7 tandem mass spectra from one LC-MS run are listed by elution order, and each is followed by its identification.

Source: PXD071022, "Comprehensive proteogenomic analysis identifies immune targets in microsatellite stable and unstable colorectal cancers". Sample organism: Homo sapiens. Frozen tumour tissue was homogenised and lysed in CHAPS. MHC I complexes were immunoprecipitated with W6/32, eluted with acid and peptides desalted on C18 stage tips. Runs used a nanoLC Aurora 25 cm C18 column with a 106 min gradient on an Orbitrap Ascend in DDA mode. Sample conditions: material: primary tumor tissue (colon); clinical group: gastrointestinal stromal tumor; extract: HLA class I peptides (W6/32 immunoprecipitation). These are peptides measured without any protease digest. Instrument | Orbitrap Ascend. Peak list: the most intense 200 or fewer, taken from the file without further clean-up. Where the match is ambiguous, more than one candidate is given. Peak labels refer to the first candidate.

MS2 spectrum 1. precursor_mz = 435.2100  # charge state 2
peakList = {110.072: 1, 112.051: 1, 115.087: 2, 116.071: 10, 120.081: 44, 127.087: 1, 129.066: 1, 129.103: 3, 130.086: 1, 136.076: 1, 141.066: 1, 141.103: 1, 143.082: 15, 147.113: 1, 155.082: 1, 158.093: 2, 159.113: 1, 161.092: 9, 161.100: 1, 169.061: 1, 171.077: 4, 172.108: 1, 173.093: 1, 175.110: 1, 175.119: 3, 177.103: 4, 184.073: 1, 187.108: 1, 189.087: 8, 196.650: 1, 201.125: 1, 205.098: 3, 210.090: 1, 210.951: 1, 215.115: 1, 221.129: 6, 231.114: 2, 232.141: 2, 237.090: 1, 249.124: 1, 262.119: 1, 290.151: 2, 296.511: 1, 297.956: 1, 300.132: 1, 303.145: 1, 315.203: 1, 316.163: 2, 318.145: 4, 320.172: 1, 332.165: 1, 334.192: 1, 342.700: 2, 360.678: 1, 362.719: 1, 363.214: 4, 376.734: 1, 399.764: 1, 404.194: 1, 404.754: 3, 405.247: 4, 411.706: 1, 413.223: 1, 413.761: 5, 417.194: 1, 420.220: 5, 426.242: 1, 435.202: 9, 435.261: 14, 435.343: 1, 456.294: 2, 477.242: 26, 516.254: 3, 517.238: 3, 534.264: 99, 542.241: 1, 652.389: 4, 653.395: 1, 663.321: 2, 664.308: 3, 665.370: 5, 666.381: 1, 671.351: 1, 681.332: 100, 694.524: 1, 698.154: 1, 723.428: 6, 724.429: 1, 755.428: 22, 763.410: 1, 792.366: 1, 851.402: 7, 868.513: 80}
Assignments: 175.119 -> y1+, 232.141 -> y2+, 420.220 -> y4+, 477.242 -> y5+, 534.264 -> y6+, 681.332 -> y7+, 189.087 -> b2+, 158.093 -> y1-NH3+, 215.115 -> y2-NH3+, 316.163 -> y3-NH3+, 516.254 -> y6-H2O+, 517.238 -> y6-NH3+, 663.321 -> y7-H2O+, 664.308 -> y7-NH3+, 332.165 -> y7-H2O++, 171.077 -> b2-H2O+, 318.145 -> b3-H2O+, 161.092 -> a2+, 177.103 -> int(FG-CO), 205.098 -> int(FG), 221.129 -> int(TF-CO), 231.114 -> int(TF-H2O), 249.124 -> int(TF), 262.119 -> int(FGG), 120.081 -> immonium F
Proposed sequence: STFGGSTGR, probability 0.99

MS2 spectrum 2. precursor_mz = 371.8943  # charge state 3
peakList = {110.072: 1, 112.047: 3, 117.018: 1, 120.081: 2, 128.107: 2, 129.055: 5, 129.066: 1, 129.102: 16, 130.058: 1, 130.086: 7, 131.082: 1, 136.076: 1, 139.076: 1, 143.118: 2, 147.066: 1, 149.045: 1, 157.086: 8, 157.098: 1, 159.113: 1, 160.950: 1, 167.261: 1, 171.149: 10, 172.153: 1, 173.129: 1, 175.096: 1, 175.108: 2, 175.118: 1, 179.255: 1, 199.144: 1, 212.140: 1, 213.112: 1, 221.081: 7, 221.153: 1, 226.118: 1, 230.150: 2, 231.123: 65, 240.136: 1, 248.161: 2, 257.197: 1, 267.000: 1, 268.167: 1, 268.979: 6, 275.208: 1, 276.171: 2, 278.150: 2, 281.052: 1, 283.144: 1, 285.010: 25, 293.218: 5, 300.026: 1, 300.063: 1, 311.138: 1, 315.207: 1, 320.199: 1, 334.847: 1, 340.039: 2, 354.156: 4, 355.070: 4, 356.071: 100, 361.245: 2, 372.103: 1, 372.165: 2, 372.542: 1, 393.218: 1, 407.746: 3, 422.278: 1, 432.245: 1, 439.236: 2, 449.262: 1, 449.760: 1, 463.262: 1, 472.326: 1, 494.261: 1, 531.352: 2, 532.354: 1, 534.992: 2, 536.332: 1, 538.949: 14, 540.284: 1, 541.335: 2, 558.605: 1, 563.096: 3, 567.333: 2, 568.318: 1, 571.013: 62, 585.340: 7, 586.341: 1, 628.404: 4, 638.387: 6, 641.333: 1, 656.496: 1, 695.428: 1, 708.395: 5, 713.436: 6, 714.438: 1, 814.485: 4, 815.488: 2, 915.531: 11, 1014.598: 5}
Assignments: 275.208 -> y2+, 422.278 -> y3+, 585.340 -> y4+, 713.436 -> y5+, 814.485 -> y6+, 407.746 -> y6++, 915.531 -> y7+, 1014.598 -> y8+, 199.144 -> b2+, 129.102 -> y1-H2O+, 130.086 -> y1-NH3+, 257.197 -> y2-H2O+, 567.333 -> y4-H2O+, 568.318 -> y4-NH3+, 449.262 -> y7-H2O++, 449.760 -> y7-NH3++, 171.149 -> a2+, 120.081 -> immonium F, 136.076 -> immonium Y, 172.153 -> a2+ iso1, 586.341 -> y4+ iso1, 714.438 -> y5+ iso1, 815.488 -> y6+ iso1
Proposed sequence: VVTTKYFKK, probability 0.90

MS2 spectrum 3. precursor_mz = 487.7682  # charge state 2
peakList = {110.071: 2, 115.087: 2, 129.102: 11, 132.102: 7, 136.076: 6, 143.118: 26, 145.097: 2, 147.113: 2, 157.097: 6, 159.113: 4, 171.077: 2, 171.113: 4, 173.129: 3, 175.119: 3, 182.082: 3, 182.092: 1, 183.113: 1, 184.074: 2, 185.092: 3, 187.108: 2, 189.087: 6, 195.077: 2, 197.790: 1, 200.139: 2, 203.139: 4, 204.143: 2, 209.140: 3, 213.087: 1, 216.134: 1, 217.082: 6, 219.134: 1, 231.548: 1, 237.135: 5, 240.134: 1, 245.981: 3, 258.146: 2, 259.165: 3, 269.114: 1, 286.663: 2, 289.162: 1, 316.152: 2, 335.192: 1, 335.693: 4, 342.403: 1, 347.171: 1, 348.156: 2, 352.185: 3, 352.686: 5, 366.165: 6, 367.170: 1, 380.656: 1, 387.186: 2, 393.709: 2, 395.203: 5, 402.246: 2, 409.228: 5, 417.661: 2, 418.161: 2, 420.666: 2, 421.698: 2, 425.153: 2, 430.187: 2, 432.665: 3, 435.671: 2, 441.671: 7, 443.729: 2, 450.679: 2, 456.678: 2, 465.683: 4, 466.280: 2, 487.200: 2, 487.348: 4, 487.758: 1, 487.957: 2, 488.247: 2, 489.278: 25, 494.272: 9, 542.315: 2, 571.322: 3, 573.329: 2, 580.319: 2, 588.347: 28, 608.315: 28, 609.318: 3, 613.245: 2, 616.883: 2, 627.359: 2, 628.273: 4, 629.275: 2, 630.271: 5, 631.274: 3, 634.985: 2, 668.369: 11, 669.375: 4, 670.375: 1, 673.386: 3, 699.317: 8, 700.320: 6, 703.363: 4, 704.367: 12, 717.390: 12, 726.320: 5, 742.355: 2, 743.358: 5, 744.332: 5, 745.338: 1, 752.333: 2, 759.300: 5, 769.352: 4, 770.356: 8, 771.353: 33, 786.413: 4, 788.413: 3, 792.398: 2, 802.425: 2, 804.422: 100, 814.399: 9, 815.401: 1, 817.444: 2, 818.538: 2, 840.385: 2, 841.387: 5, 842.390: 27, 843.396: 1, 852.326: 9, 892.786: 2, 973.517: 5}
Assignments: 175.119 -> y1+, 289.162 -> y2+, 402.246 -> y3+, 588.347 -> y5+, 717.390 -> y6+, 804.422 -> y7+, 171.113 -> b2+, 258.146 -> b3+, 387.186 -> b4+, 571.322 -> y5-NH3+, 786.413 -> y7-H2O+, 393.709 -> y7-H2O++, 240.134 -> b3-H2O+, 668.369 -> b7-H2O+, 143.118 -> a2+, 316.152 -> int(VSE), 669.375 -> b7-H2O+ iso1, 670.375 -> b7-H2O+ iso2
Proposed sequence: AVSEVSINR, probability 0.99

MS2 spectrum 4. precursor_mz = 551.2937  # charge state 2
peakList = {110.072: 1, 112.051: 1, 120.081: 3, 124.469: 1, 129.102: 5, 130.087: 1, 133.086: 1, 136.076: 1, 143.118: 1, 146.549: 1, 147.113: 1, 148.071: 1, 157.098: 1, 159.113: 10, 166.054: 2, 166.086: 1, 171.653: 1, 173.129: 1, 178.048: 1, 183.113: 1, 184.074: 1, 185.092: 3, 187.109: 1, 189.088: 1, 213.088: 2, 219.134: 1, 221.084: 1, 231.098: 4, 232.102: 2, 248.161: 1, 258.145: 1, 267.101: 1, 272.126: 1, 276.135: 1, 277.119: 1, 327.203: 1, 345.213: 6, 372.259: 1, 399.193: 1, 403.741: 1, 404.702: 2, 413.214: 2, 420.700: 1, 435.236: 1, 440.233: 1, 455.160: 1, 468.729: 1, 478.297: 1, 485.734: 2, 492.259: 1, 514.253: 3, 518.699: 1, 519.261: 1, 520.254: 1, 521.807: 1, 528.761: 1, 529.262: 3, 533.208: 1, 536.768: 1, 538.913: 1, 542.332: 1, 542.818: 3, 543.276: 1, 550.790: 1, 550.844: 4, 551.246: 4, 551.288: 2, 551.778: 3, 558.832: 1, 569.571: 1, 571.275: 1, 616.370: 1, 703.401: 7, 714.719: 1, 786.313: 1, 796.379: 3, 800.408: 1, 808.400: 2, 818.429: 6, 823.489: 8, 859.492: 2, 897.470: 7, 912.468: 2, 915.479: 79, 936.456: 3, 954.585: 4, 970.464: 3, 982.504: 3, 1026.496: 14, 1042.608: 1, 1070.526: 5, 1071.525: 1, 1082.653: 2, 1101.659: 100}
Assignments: 147.113 -> y1+, 248.161 -> y2+, 345.213 -> y3+, 616.370 -> y6+, 703.401 -> y7+, 818.429 -> y8+, 915.479 -> y9+, 187.109 -> b2+, 399.193 -> b4+, 129.102 -> y1-H2O+, 130.087 -> y1-NH3+, 327.203 -> y3-H2O+, 800.408 -> y8-H2O+, 897.470 -> y9-H2O+, 159.113 -> a2+, 571.275 -> int(PDSSAL)
Proposed sequence: SVPDSSALPTK, probability 0.99

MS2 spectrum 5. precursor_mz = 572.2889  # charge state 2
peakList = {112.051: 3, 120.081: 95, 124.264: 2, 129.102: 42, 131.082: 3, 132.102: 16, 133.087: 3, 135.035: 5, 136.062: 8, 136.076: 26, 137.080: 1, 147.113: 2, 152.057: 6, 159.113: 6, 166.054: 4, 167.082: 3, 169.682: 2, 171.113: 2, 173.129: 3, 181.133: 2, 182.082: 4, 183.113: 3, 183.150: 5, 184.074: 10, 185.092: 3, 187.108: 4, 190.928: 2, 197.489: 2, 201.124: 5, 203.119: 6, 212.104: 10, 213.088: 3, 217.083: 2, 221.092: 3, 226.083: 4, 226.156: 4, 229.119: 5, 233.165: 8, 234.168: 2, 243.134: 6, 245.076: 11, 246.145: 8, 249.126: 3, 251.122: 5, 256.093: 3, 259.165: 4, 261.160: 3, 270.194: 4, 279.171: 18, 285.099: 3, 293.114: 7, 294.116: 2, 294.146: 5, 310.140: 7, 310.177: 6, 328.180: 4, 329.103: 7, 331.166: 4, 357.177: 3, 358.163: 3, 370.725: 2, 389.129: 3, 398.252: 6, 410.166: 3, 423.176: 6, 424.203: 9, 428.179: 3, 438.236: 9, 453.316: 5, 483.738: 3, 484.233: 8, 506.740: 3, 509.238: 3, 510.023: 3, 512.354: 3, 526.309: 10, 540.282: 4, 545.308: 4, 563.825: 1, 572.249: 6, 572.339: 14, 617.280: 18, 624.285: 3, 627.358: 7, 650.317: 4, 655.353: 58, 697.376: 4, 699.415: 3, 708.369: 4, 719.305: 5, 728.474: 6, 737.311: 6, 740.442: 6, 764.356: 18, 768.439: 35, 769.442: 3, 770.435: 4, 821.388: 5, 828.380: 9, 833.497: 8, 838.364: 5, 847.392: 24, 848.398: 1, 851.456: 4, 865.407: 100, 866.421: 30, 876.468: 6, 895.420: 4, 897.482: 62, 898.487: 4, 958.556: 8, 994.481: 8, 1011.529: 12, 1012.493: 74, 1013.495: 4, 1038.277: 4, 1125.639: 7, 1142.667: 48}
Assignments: 132.102 -> y1+, 279.171 -> y2+, 226.156 -> b2+, 438.236 -> b4+, 650.317 -> b6+, 764.356 -> b7+, 865.407 -> b8+, 506.740 -> b9++, 261.160 -> y2-H2O+, 847.392 -> b8-H2O+, 424.203 -> b8-H2O++, 310.140 -> int(PPD), 428.179 -> int(PDNT), 120.081 -> immonium F, 848.398 -> b8-H2O+ iso1
Proposed sequence: KPPDPDNTFL, probability 0.99

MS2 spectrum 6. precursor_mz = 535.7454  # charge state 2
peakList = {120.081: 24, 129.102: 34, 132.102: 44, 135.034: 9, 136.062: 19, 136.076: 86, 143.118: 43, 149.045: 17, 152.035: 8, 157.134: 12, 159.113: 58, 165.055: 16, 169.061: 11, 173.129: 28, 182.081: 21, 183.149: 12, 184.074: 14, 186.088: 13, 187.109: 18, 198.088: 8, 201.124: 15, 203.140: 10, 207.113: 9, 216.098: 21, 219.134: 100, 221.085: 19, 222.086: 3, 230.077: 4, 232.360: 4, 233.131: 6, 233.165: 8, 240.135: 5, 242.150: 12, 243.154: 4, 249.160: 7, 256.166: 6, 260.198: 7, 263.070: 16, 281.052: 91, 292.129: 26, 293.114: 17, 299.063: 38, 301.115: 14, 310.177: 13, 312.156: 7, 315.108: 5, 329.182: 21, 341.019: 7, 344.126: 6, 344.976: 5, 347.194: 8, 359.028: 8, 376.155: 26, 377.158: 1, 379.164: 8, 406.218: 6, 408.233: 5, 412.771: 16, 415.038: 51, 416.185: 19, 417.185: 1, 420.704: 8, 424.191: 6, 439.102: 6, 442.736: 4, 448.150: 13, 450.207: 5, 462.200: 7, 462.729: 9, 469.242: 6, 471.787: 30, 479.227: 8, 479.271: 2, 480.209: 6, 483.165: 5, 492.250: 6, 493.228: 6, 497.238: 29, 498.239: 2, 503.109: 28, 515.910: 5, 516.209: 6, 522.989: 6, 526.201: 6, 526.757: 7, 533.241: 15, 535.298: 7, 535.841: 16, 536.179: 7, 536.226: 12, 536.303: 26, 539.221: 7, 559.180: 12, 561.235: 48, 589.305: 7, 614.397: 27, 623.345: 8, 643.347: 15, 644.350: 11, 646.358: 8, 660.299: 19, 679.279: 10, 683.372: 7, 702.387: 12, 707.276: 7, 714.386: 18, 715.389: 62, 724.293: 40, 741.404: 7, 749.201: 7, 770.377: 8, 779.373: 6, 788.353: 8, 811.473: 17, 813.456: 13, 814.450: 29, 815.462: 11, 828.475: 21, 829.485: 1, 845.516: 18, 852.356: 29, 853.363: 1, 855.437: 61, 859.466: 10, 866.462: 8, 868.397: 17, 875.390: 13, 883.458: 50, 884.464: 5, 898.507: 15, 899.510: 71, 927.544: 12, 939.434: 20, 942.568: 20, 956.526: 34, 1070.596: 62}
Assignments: 132.102 -> y1+, 219.134 -> y2+, 347.194 -> y3+, 623.345 -> y5+, 770.377 -> y6+, 186.088 -> b2+, 301.115 -> b3+, 448.150 -> b4+, 561.235 -> b5+, 724.293 -> b6+, 852.356 -> b7+, 201.124 -> y2-H2O+, 329.182 -> y3-H2O+, 492.250 -> y4-H2O+, 493.228 -> y4-NH3+, 169.061 -> b2-NH3+, 497.238 -> b5-CH4SO+, 660.299 -> b6-CH4SO+, 707.276 -> b6-NH3+, 788.353 -> b7-CH4SO+, 875.390 -> b8-CH4SO+, 533.241 -> a5+, 376.155 -> int(DM[Oxidation]L), 379.164 -> int(YQS), 424.191 -> int(M[Oxidation]LY), 539.221 -> int(DM[Oxidation]LY), 136.076 -> immonium Y, 377.158 -> int(DM[Oxidation]L) iso1, 498.239 -> b5-CH4SO+ iso1, 853.363 -> b7+ iso1
Proposed sequence: GQDM[Oxidation]LYQSL, probability 0.99

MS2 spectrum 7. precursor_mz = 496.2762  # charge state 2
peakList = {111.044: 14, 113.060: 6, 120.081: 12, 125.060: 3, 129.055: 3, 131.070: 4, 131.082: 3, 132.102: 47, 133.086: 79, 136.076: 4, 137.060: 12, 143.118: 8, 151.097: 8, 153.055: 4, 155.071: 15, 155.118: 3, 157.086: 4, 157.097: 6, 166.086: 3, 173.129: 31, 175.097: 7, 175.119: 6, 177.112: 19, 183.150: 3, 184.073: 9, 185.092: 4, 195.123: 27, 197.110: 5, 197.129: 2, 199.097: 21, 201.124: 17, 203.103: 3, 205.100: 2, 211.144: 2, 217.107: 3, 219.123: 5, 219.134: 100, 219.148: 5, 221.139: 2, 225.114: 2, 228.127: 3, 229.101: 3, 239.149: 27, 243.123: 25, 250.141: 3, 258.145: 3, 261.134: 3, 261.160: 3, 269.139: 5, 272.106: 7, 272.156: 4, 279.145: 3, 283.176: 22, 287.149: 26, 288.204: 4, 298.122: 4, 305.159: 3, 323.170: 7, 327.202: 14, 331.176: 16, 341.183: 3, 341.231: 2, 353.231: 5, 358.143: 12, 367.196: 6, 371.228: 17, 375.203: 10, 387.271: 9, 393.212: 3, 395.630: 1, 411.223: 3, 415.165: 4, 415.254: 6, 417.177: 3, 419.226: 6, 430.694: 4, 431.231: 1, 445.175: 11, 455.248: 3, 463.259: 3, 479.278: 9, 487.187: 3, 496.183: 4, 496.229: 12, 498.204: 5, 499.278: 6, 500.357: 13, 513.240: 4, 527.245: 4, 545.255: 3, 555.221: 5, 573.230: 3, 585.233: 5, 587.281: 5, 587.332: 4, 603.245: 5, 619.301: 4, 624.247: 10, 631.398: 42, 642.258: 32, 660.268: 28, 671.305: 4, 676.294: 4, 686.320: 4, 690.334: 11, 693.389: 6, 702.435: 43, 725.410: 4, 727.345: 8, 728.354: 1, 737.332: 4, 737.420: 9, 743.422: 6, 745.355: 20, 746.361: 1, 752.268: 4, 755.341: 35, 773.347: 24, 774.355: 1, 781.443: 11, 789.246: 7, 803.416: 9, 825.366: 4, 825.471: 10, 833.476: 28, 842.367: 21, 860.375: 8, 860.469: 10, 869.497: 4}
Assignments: 175.119 -> y1+, 288.204 -> y2+, 387.271 -> y3+, 500.357 -> y4+, 631.398 -> y5+, 702.435 -> y6+, 833.476 -> y7+, 272.106 -> b3-H2O+, 131.082 -> a2+
Proposed sequence: GTMAMLVIR, probability 0.90